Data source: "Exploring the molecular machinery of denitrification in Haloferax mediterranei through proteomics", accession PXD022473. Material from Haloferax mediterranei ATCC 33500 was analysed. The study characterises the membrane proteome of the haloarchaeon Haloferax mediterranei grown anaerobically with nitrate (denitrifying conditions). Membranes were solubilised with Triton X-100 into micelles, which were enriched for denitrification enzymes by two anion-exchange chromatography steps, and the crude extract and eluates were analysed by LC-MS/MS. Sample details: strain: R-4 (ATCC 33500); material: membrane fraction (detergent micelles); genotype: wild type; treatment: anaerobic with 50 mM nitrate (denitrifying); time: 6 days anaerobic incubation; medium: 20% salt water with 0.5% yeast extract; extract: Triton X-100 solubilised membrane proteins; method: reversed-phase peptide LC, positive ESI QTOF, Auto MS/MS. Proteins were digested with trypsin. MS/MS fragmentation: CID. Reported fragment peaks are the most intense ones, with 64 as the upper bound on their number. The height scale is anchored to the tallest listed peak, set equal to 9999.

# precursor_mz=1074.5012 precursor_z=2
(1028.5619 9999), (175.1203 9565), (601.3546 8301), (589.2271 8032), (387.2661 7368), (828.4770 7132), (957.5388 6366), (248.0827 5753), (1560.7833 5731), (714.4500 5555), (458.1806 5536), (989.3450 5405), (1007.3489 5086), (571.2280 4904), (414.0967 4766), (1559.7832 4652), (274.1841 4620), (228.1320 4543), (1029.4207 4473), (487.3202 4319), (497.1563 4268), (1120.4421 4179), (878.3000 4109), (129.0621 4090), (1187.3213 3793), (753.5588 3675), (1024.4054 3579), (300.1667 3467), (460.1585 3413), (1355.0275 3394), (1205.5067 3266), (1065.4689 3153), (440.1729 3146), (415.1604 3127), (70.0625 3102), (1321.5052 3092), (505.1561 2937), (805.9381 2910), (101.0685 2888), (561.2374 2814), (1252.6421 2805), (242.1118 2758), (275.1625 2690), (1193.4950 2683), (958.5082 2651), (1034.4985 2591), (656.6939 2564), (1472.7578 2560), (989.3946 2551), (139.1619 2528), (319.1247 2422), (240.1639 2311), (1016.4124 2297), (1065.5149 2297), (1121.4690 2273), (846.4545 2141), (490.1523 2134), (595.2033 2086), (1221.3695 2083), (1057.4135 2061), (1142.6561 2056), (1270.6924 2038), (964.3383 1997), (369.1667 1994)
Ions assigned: 175.1203 y1, 274.1841 y2, 387.2661 y3, 601.3546 y5, 714.4500 y6, 828.4770 y7, 957.5388 y8, 1028.5619 y9, 1270.6924 y11, 1472.7578 y13, 1559.7832 y14, 228.1320 b3, 458.1806 b5, 589.2271 b6, 878.3000 b9, 1007.3489 b10, 1120.4421 b11, 440.1729 b5-H2O, 571.2280 b6-H2O, 989.3450 b10-H2O, 1065.5149 p-H2O^2+, 1560.7833 y14 M+1
Leading candidate: VGADDMSSDEIAENIDVIVR (0.90)
PTMs: none; Elemental formula: C88H146N24O36S; Monoisotopic mass: 2147.0052 Da; Explained intensity: 49%; Backbone bonds with an ion: 14 of 19; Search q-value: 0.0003; Organism: Haloferax mediterranei; Observed mass: 2146.988 Da; Order not shown by the fragments: V1-A3, S8-D9, D16-V17